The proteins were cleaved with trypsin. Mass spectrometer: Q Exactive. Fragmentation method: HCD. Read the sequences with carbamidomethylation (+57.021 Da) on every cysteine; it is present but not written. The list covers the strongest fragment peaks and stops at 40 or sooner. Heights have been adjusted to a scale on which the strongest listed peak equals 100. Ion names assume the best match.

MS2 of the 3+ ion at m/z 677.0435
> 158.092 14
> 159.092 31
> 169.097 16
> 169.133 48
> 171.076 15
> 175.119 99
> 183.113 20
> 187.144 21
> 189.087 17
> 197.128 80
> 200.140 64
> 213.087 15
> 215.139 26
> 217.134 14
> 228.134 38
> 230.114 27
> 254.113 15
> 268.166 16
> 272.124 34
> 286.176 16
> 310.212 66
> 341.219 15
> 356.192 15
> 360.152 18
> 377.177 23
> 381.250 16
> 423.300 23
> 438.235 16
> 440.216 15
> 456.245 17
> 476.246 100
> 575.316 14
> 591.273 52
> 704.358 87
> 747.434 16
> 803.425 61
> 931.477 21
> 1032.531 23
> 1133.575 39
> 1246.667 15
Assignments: 175.119 -> y1, 377.177 -> y3, 476.246 -> y4, 591.273 -> y5, 704.358 -> y6, 803.425 -> y7, 931.477 -> y8, 1032.531 -> y9, 1133.575 -> y10, 1246.667 -> y11, 189.087 -> b2, 158.092 -> y1-NH3, 360.152 -> y3-NH3, 230.114 -> y4-NH3(2+), 171.076 -> b2-H2O, 272.124 -> b3-H2O, 456.245 -> b5-H2O, 169.097 -> internal AP, 169.133 -> internal PV-CO, 187.144 -> internal TL-CO, 197.128 -> internal PV, 200.140 -> internal QV-CO, 215.139 -> internal TL, 228.134 -> internal QV, 268.166 -> internal APV, 286.176 -> internal TLA, 310.212 -> internal PVL, 341.219 -> internal QVL, 381.250 -> internal LAPV
Suggested sequence: TSTLAPVLITTQVLDVSDR
How sure: 0.99
Formula: C88H153N23O31; Mass error: -0.8 ppm; Explained intensity: 85%; Measured neutral mass: 2028.109 Da; Order taken from the database: T1-S2, T3-L8, S17-D18